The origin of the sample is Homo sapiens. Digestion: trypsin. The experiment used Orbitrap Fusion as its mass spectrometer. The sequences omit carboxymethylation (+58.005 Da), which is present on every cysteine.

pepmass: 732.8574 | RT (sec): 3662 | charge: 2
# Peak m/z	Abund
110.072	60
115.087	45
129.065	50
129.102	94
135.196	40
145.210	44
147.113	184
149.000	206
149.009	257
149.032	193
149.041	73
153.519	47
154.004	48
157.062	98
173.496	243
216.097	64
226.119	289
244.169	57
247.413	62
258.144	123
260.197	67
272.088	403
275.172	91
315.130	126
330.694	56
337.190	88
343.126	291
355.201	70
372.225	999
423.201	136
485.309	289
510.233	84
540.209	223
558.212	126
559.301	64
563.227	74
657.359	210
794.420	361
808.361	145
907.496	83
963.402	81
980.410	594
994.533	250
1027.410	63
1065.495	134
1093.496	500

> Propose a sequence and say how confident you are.
[+27.9949]-QDAQSLHGDIPQK
How sure: 0.90
Also possible: none found

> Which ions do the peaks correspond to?
110.07 [H immonium] | 129.07 [a1] | 129.10 [y1-H2O] | 147.11 [y1] | 157.06 [b1] | 216.10 [int. QS] | 226.12 [int. PQ] | 258.14 [y2-NH3] | 272.09 [b2] | 275.17 [y2] | 315.13 [a3] | 343.13 [b3] | 355.20 [y3-NH3] | 372.23 [y3] | 423.20 [int. LHGD] | 485.31 [y4] | 540.21 [b5-H2O] | 558.21 [b5] | 657.36 [y6] | 794.42 [y7] | 808.36 [b7] | 907.50 [y8] | 980.41 [b9] | 994.53 [y9] | 1065.50 [a10] | 1093.50 [b10]